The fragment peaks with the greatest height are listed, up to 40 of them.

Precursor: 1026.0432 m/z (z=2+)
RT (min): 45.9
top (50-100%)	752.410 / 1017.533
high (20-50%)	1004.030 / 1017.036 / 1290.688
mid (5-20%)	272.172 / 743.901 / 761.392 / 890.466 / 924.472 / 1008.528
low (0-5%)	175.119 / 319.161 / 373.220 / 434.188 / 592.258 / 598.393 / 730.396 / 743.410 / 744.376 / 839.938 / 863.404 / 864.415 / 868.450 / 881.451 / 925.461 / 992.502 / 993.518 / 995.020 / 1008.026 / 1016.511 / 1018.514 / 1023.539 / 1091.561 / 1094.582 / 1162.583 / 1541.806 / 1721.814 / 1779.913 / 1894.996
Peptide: LAFTDGRPVAVGATGQHTPR
Assignment confidence: highly likely, 90%
Chemical formula: C89H143N29O27 | Mass error: +0.5 ppm | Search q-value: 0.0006 | Source protein: Di-heme enzyme (F7D13_10785, A0ABX6EK03) | Residues: 82-101 | Precursor neutral mass: 2050.072 Da | Residues the ladder does not order: L1-D5, G6-R7, P8-V9, G12-Q16
Peak labels:
- y1, 175.119
- y2, 272.172
- y3, 373.220
- y15-H2O^2, 743.410
- y15-NH3^2, 743.901
- b7-NH3, 744.376
- y15^2, 752.410
- b7, 761.392
- b17^2, 839.938
- b18-H2O^2, 881.451
- b18^2, 890.466
- y9, 924.472
- y18-NH3^2, 925.461
- parent-H2O^2, 1017.036
- parent-NH3^2, 1017.533
- y10, 1023.539
- y11, 1094.582
- y13, 1290.688
- b16, 1541.806
- b18, 1779.913

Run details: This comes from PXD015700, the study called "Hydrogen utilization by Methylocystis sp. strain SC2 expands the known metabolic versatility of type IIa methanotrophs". The sample under study is from Methylocystis hydrogenophila. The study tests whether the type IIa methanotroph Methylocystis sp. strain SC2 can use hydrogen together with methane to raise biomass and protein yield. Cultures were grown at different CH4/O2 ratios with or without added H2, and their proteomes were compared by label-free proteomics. Sample conditions: strain: SC2; material: cells. The proteins had been digested by trypsin. Analysis was carried out on Q Exactive.